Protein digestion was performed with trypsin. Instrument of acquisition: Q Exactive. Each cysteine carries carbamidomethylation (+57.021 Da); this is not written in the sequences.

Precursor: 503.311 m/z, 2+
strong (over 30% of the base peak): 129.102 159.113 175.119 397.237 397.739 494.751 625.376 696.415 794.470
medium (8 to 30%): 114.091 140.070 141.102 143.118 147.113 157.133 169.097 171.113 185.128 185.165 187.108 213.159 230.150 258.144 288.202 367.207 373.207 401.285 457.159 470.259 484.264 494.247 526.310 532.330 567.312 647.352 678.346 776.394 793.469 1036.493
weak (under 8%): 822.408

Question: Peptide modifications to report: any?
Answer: Negative.

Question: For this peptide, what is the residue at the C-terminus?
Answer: R, that is, arginine.

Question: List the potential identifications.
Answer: LVPAVTHLR, probability 90%

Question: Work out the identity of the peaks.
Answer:
* 175.12 = y1 +R
* 288.20 = y2 +L
* 526.31 = y4 +TH
* 625.38 = y5 +V
* 696.42 = y6 +A
* 793.47 = y7 +P
* 397.24 = y7^2+
* 213.16 = b2 +LV
* 185.17 = a2

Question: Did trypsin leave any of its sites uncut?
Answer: The peptide contains none.

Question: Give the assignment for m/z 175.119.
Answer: Ion: y1. m/z: 175.119. Corresponds to the last residue (R), charge 1+.

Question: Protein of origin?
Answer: fumarate hydratase (Fum2, Q9W3X5), residues 201 to 209 (not unique: other genes encoding it, 1).

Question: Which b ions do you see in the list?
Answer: b2.